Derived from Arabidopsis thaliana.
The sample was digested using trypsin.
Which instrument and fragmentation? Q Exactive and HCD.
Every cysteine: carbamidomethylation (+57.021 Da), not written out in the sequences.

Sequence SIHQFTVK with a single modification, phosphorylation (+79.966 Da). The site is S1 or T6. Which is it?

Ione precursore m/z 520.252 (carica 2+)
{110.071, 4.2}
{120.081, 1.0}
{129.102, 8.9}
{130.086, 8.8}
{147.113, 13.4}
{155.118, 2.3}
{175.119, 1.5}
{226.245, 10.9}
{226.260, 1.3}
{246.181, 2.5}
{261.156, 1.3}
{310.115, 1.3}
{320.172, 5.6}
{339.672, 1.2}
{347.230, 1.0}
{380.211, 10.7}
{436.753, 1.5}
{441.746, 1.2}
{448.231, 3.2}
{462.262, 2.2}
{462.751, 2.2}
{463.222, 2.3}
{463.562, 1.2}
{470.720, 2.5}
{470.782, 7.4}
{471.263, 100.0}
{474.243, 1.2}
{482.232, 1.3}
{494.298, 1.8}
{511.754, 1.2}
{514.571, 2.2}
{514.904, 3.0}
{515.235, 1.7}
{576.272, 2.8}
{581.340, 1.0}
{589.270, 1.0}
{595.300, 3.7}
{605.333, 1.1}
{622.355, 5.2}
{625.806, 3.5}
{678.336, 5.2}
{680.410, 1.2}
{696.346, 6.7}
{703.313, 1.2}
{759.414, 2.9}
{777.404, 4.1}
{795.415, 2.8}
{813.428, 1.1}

S(+79.97)IHQFTVK, with S1 as the site. With the modification on S1 there is a fit to y6 2+ at 380.211, y5 at 622.355 and y6 at 759.414; with it on T6 there is not.

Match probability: 0.99
Fragment assignments: {"110.071": "Imm-H", "120.081": "Imm-F", "129.102": "y1-H2O", "130.086": "y1-NH3", "147.113": "y1", "246.181": "y2", "320.172": "b3-H3PO4", "347.230": "y3", "380.211": "y6 2+", "436.753": "y7 2+", "448.231": "b4-H3PO4", "471.263": "parent-H3PO4 2+", "494.298": "y4", "595.300": "b5-H3PO4", "605.333": "y5-NH3", "622.355": "y5", "696.346": "b6-H3PO4", "759.414": "y6", "795.415": "b7-H3PO4"}